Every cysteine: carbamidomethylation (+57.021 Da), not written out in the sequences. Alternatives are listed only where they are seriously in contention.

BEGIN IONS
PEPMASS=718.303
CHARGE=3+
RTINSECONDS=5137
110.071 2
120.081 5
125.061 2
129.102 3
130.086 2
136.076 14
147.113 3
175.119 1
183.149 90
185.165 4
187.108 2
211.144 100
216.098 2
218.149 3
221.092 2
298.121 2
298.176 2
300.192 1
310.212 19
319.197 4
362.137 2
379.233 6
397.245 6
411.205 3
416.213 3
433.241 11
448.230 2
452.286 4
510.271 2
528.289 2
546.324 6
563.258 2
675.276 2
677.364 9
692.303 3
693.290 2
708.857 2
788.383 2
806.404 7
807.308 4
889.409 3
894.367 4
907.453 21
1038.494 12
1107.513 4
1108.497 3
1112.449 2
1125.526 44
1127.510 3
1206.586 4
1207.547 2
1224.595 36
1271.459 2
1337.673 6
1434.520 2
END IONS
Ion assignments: 136.076 (imm Y), 120.081 (imm F), 894.367 (y7), 692.303 (y5), 563.258 (y4), 448.230 (y3), 675.276 (y5-NH3), 221.092 (b2), 1112.449 (b9), 1434.520 (y11), 110.071 (imm H), 175.119 (y1)
Top candidate: YGLTFHYDDFSDEDCLR
How sure: 0.90
Modifications: only the fixed ones; Matched intensity: 8%; Bond coverage: 8 of 16; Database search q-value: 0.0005
Looks chimeric with: PLVSMTEMLNTAK, 2+, precursor 717.87. Ions: 147.113 (y1), 211.144 (b2), 218.149 (y2), 310.212 (b3), 319.197 (y3), 397.245 (b4), 433.241 (y4), 546.324 (y5), 677.364 (y6), 806.404 (y7), 889.409 (b8), 907.453 (y8), 1038.494 (y9), 1125.526 (y10), 1224.595 (y11), 1337.673 (y12)

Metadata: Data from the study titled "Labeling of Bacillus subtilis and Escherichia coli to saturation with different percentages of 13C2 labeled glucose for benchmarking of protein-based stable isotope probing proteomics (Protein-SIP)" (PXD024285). Species listed for the study: Escherichia coli and Bacillus subtilis subsp. subtilis 6051-HGW. Sample details: strain: ATCC 6051; material: cells; medium: Bacillus minimal medium with glucose; treatment: glucose-2-13C labeling; dose: 0% 13C2 glucose (natural abundance). The digestion used trypsin. MS instrument: Q Exactive Plus | fragmentation: HCD.